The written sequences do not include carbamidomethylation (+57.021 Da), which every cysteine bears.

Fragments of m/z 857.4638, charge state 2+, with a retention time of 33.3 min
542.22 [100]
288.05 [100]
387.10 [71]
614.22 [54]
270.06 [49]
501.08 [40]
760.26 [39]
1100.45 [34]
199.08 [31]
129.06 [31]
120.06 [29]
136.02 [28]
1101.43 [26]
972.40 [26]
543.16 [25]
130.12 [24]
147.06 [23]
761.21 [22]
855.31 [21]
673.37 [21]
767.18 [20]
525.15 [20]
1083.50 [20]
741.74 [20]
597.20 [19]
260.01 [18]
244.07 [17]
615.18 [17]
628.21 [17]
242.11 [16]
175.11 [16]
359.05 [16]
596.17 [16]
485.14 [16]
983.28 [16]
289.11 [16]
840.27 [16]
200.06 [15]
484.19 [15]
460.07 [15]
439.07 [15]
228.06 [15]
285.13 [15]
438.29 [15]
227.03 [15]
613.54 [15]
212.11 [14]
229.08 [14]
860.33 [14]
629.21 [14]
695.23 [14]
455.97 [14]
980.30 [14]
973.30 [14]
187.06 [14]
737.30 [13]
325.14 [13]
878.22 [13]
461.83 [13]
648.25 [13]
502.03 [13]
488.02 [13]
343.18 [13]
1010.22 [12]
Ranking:
1. [Acetyl]-SSAVNIQIVSMPNLAK: very high, 99%
Mods: acetylation on the N-terminus
Error: -0.0 ppm
Protein match: SD08423p (tth, Q9VYA9)
Position in protein: 2-17
Measured neutral mass: 1712.913 Da
Fragment annotation: 542.22: y5, 288.05: b3, 387.10: b4, 614.22: b6, 270.06: b3-H2O, 501.08: b5, 760.26: y7, 1100.45: y10, 199.08: b2-H2O, 129.06: y1-H2O, 1101.43: y10 isotope, 972.40: y9, 543.16: y5 isotope, 147.06: y1, 761.21: y7 isotope, 855.31: b8, 673.37: y6, 525.15: y5-NH3, 1083.50: y10-NH3, 597.20: b6-NH3, 260.01: a3, 615.18: b6 isotope, 359.05: a4, 596.17: b6-H2O, 484.19: b5-NH3, 973.30: y9 isotope, 502.03: b5 isotope

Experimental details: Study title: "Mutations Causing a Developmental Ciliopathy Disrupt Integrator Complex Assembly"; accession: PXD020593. The study covers Drosophila melanogaster and Homo sapiens. The digesting enzyme was trypsin. The mass spectrometer was Orbitrap Fusion. Fragment masses are of low resolution, good to about 0.5 m/z.